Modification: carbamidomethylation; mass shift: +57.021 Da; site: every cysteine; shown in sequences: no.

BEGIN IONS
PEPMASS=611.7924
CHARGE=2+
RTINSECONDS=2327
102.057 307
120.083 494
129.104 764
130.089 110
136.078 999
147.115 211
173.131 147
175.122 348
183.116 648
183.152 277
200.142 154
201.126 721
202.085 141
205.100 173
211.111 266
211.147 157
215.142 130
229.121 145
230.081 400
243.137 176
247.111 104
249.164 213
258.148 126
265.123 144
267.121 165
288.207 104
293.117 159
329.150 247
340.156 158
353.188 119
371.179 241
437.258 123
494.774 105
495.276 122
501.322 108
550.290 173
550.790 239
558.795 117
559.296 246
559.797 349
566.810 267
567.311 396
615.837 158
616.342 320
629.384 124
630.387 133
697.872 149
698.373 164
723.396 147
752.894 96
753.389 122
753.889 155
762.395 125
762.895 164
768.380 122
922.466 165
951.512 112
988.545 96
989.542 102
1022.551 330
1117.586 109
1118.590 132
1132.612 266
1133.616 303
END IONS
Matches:
  FGSYM(ox)QAFQK | 0.90
Modifications: oxidation on M5 | Elemental formula: C56H79N13O16S | Monoisotopic mass: 1221.5488 Da | Bond coverage: 3 of 9 | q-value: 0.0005 | Source protein: Chromosome partition protein Smc (smc, A0A2X0QQ28) | Location: 1131-1140 | Taxon: Brochothrix thermosphacta | Neutral mass: 1221.570 Da | Order not shown by the fragments: F1-G2, S3-Y4, M5-Q9
Ions assigned: {"120.08": "Imm-F", "130.09": "y1-NH3+", "136.08": "Imm-Y", "147.12": "y1+", "205.10": "b2+", "258.15": "y2-NH3+", "768.38": "y6+"}

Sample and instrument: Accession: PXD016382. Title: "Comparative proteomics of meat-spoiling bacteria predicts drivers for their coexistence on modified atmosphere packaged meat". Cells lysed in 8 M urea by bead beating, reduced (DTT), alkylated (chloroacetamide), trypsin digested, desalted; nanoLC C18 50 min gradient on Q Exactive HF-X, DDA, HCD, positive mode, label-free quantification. Recorded for this sample: material: bacterial cells; medium: meat simulation medium; time: exponential growth phase. Protease for the digest: trypsin. The spectra come from Q Exactive HF-X, and fragmentation was by HCD.